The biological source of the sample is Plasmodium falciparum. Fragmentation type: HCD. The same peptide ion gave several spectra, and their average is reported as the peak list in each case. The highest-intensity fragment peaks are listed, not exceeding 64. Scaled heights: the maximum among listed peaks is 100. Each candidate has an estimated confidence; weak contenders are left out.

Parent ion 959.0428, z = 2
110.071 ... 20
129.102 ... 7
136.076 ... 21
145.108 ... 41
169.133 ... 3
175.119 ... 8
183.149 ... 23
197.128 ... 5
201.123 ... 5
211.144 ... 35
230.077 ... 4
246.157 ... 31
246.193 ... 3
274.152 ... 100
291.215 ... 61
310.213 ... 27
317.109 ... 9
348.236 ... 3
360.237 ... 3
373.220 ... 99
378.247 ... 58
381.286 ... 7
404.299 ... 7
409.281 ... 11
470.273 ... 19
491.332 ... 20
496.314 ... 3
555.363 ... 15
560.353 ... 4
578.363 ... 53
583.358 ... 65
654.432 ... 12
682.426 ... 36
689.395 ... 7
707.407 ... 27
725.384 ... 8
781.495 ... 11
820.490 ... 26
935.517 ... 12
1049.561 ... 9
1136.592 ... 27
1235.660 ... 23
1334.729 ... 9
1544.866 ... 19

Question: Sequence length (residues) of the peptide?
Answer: 15 residues.

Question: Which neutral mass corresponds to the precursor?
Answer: The expression (m/z − 1.00728) × 2 evaluates to 1916.071 Da.

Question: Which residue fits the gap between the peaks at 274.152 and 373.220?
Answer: Between the peaks lies a gap of 99.068, matching valine (V), for which the residue mass is 99.068.

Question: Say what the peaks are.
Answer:
145.11	intact tag
169.13	internal VP-28
183.15	internal PL-28
197.13	internal VP
201.12	internal SL
211.14	internal PL
230.08	internal ND
246.16	a1
274.15	b1
291.22	y1
310.21	internal VPL
317.11	internal SND
360.24	y2-18
373.22	b2
378.25	y2
409.28	internal VPLV
470.27	b3
491.33	y3
496.31	internal PLVVS
555.36	a4
560.35	y4-18
578.36	y4
583.36	b4
654.43	a5
682.43	b5
689.40	y5-18
707.41	y5
781.50	b6
820.49	y6
935.52	y7
1049.56	y8
1136.59	y9
1235.66	y10
1334.73	y11
1544.87	y13

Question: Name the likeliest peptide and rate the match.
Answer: (itraq4)-EVPLVVSNDIESLSK(itraq4) (99%)

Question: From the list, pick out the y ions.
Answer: y1, y2, y3, y4, y5, y6, y7, y8, y9, y10, y11 and y13.

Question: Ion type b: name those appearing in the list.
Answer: b1, b2, b3, b4, b5 and b6.

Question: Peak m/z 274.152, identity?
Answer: The ion at m/z 274.152 is b1, corresponding to the first residue (E), charge 1+.